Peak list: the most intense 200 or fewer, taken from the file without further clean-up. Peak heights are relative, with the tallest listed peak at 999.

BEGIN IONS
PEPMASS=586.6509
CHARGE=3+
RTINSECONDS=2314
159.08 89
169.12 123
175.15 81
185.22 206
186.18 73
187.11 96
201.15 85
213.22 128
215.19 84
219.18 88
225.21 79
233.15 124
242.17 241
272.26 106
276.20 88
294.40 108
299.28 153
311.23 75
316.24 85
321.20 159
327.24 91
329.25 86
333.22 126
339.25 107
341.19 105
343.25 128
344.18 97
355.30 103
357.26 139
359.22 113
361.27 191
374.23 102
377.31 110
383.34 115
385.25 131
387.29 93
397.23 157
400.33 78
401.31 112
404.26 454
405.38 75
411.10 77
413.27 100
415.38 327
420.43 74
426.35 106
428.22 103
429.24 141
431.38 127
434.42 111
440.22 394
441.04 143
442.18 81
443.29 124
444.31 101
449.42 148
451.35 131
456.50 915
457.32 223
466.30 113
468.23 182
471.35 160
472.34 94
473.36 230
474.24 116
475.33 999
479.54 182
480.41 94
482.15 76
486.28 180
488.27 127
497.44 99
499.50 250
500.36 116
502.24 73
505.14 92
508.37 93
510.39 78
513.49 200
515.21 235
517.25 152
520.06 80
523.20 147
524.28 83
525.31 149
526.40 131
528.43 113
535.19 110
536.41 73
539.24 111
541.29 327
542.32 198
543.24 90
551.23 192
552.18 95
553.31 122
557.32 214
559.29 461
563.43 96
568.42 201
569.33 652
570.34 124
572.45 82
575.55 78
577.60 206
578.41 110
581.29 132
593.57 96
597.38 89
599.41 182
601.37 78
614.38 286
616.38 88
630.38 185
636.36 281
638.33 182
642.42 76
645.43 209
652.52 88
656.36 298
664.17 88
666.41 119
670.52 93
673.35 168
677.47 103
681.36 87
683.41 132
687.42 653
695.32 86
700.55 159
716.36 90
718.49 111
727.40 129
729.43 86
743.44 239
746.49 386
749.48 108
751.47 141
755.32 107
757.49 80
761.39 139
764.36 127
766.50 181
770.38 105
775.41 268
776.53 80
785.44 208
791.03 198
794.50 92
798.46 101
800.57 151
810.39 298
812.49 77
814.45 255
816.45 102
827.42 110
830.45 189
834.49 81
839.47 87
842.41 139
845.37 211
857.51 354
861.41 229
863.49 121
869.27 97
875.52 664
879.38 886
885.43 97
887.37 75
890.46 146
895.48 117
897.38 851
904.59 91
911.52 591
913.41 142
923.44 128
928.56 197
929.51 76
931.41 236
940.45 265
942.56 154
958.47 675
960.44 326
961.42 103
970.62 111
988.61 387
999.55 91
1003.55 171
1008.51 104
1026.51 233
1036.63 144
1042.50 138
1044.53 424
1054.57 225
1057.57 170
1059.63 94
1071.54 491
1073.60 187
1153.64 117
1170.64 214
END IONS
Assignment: LNDGSTLEAGLVLAATGR (prob. 99%)
Molecular formula: C74H128N22O27
Mass error: -0.6 ppm
Cleavages seen: 12 of 17
Residues whose order the peaks leave open: L1-D3, T6-L7, V12-L13, T16-G17
Explained peaks: [(175.15, "y1+"), (333.22, "y3+"), (343.25, "b3+"), (400.33, "b4+"), (404.26, "y4+"), (405.38, "y4+ isotope"), (420.43, "y9-H2O++"), (429.24, "y9++"), (451.35, "b9++"), (475.33, "y5+"), (636.36, "y13++"), (642.42, "b13++"), (687.42, "y7+"), (800.57, "y8+"), (812.49, "b8-H2O+"), (830.45, "b8+"), (857.51, "y9+"), (928.56, "y10+"), (929.51, "y10+ isotope"), (958.47, "b10+"), (1057.57, "y11+"), (1071.54, "b11+"), (1170.64, "b12+ or y12+")]

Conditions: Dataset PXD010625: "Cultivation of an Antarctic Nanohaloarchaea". Conditions of this sample: run type: fraction series; organism: Candidatus Nanohaloarchaeum antarcticus with Halorubrum lacusprofundi (enrichment co-culture); material: cells (whole cell protein extract); extract: SDS-PAGE gel slice, in-gel trypsin digest; fraction: gel slice below 52 kDa. Digestion protease: trypsin. The data come from Orbitrap Fusion Lumos. Fragments were measured at unit resolution, so match them within 0.5 m/z.